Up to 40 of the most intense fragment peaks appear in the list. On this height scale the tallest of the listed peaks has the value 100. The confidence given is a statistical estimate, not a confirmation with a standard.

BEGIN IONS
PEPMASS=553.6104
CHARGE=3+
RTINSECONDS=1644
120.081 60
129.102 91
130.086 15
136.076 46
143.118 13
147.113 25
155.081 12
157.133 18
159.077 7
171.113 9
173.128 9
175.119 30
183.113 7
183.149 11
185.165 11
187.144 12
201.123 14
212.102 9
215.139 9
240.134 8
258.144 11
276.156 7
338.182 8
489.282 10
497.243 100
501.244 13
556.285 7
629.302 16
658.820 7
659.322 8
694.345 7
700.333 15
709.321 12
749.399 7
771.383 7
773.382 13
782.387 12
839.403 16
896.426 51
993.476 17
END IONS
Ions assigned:
| m/z | ion |
|---|---|
| 129.102 | y1-H2O+ |
| 120.081 | imm(F) |
| 147.113 | y1+ |
| 130.086 | y1-NH3+ |
| 773.382 | y12++ |
| 709.321 | y11++ |
| 258.144 | y2-H2O+ |
| 276.156 | y2+ |
| 694.345 | y5+ |
First choice: IKEDFGFQFRDEK
Certainty: fairly confident, 90%
Modified residues: none
Elemental formula: C76H111N19O23
Calculated mass: 1657.8100 Da
Precursor error: -0.4 ppm
Share of listed intensity explained: 32%
Bond coverage: 5 of 12

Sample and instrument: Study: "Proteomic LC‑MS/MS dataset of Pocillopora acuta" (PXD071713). The biological source of the sample is Pocillopora acuta. Experimental condition: material: whole larvae (pool of 10); time: stage 4 settler. Proteolytic enzyme: trypsin. Mass spectrometer Q Exactive HF, fragmentation HCD.